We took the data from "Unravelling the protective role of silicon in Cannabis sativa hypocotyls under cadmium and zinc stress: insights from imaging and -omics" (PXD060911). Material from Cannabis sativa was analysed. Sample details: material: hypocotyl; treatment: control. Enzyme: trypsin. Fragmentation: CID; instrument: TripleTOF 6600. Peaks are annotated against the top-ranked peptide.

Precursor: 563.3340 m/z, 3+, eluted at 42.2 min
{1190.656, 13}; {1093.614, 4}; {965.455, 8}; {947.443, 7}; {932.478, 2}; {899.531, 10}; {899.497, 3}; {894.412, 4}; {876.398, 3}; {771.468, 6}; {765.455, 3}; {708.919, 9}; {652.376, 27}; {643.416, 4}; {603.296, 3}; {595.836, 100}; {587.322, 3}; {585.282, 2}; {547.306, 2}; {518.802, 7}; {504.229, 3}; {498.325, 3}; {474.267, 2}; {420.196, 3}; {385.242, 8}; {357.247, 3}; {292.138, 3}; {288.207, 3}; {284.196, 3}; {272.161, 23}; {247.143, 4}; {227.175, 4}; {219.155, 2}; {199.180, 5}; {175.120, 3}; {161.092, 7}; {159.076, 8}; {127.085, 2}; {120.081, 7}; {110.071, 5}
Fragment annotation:
  175.120 y1
  288.207 y2
  643.416 y5
  771.468 y6
  899.531 y7
  518.802 y8(2+)
  1093.614 y9
  547.306 y9(2+)
  1190.656 y10
  595.836 y10(2+)
  652.376 y11(2+)
  708.919 y12(2+)
  765.455 y13(2+)
  159.076 b2
  272.161 b3
  385.242 b4
  498.325 b5
  587.322 y10-NH3(2+)
  899.497 b9-H2O
  357.247 a4
  199.180 LL-CO internal
  227.175 LL internal
  284.196 GLL internal
  292.138 PGH internal
  420.196 PGHQ internal
  110.071 H immonium
Proposed peptide: TGLLLPGHQQELILR [0.99]
PTMs: none
Calculated monoisotopic mass: 1686.9781 Da
Bonds covered: 11 of 14
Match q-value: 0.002
Neutral mass: 1686.980 Da